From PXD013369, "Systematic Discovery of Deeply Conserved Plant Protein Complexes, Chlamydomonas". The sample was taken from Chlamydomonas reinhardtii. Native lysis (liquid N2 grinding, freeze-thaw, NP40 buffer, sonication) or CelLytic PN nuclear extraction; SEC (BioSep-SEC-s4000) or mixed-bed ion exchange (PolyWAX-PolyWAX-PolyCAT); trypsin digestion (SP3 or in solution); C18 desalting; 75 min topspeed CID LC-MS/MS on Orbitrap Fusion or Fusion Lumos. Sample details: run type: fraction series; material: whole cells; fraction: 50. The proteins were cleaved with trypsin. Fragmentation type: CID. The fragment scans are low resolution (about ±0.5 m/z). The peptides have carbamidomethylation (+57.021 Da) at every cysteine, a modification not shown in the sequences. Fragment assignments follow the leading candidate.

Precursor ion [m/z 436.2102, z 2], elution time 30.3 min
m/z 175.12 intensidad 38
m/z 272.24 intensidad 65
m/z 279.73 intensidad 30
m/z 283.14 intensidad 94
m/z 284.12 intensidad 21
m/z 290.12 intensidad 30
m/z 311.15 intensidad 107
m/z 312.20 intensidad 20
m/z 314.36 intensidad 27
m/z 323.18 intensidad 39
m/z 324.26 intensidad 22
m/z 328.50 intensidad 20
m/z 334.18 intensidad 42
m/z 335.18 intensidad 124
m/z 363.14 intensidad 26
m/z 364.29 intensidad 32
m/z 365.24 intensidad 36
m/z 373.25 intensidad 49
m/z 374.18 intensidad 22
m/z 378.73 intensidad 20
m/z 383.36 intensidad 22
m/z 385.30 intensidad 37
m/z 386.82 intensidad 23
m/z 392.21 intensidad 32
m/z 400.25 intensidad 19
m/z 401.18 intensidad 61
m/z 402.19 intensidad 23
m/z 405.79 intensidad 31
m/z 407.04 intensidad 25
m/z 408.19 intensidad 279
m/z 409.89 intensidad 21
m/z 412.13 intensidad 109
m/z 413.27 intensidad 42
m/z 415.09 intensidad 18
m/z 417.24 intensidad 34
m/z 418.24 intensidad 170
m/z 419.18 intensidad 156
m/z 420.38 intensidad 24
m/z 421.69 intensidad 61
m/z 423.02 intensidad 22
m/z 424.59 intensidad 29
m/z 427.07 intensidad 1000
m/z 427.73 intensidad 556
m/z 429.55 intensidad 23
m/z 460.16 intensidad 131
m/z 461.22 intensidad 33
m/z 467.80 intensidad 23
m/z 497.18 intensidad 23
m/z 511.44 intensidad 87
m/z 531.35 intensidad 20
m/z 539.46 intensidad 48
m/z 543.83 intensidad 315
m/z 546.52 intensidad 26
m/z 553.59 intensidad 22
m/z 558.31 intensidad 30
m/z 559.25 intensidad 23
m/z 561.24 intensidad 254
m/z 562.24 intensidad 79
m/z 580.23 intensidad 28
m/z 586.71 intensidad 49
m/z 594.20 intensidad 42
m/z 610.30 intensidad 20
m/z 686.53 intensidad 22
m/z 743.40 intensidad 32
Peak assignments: 175.12 y1, 363.14 y3, 460.16 y4, 561.24 y5, 311.15 b2, 412.13 b3, 283.14 a2, 427.07 prec-H2O^2+, 413.27 b3 isotope, 461.22 y4 isotope, 562.24 y5 isotope
Proposed peptide: FYTPMGR 80%
Precursor neutral mass: 870.406 Da